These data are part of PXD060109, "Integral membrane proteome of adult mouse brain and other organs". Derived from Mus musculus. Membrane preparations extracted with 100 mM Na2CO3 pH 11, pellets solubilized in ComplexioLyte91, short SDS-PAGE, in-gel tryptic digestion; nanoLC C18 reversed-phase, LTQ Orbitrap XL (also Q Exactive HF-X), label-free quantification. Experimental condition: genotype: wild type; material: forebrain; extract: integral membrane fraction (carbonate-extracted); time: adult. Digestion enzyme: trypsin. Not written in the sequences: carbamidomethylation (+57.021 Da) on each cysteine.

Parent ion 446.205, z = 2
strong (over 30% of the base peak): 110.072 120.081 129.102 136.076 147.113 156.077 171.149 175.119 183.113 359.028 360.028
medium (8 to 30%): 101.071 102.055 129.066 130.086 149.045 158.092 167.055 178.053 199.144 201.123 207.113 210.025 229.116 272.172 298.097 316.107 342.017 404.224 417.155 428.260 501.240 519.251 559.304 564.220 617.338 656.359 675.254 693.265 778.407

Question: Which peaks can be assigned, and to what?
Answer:
102.055: imm(E)
110.072: imm(H)
120.081: imm(F)
156.077: y1
171.149: a2
199.144: b2
298.097: y2-H2O
316.107: y2
417.155: y3
564.220: y4
675.254: y5-H2O
693.265: y5

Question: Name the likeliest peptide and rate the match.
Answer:
1) VVEFTCH	almost certain

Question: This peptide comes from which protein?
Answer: Sodium/potassium-transporting ATPase subunit alpha-2 (Atp1a2, Q6PIE5), residues 910 to 916; number of other genes with the same peptide: 1.